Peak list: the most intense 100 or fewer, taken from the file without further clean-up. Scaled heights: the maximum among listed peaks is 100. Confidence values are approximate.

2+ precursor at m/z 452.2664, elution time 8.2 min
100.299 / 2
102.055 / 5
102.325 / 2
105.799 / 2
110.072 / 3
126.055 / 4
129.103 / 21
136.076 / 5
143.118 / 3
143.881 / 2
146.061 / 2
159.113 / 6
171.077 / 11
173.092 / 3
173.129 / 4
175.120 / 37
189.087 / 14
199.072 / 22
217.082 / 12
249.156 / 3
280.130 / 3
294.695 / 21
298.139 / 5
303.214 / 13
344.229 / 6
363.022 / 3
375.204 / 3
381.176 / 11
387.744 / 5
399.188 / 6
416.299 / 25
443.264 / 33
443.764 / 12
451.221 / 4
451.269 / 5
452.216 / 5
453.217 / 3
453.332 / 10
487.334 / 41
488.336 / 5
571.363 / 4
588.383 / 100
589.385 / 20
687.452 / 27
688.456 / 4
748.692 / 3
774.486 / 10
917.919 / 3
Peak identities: y5 588.383, y4 487.334, y1 175.120, prec-H2O++ 443.264, y6 687.452, y3 416.299, b2-H2O 199.072, y5++ 294.695, y5 isotope 589.385, a2 189.087, y2 303.214, b2 217.082, prec-H2O++ isotope 443.764, y7 774.486, b4-H2O 399.188, y6++ 344.229, y7++ 387.744, a1 102.055, b3-H2O 298.139, y4 isotope 488.336, y5-NH3 571.363, y6 isotope 688.456, internal TA 173.092
Match: ESVTALKR (99%)
PTMs: none
Molecular formula: C38H70N12O13
Precursor error: -0.3 ppm
Explained intensity: 78%
Backbone bonds with an ion: 7 of 7
Taxon: Clostridioides difficile
Measured neutral mass: 902.518 Da
Residues whose order the peaks leave open: none

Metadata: Material from Clostridioides difficile 630 was analysed. Sample details: strain: 630Δerm; genotype: wild type; material: cells; medium: brain heart infusion; treatment: none (control, before nisin); time: 0 min; extract: membrane fraction; method: Q Exactive, top10 DDA. The protease here was trypsin. Fragmentation type: HCD.